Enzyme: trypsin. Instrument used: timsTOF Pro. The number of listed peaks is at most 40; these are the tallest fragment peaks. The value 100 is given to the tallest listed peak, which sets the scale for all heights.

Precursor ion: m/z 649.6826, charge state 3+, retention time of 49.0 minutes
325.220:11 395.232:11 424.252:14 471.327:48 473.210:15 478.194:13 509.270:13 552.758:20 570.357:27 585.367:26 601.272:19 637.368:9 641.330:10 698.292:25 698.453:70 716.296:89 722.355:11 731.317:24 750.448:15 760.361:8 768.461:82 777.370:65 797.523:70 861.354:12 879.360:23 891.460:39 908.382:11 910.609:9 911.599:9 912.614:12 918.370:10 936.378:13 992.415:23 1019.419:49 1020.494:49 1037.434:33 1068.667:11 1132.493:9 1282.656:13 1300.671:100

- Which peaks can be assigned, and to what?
  325.220: internal PVK, 424.252: internal VINP, 471.327: y4, 473.210: b4, 478.194: internal FSQD, 585.367: y5, 601.272: b5, 698.292: b6-H2O, 698.453: y6, 716.296: b6, 797.523: y7, 861.354: b7-H2O, 879.360: b7, 908.382: a8, 910.609: y8, 918.370: b8-H2O, 936.378: b8, 1019.419: b9-H2O, 1037.434: b9, 1068.667: y10, 1132.493: b10-H2O

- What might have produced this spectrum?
  1. HTFSQDYGTLVINPVKK [99%]

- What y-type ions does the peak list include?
  y4, y5, y6, y7, y8 and y10.

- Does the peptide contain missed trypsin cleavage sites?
  1 left uncut: after K16.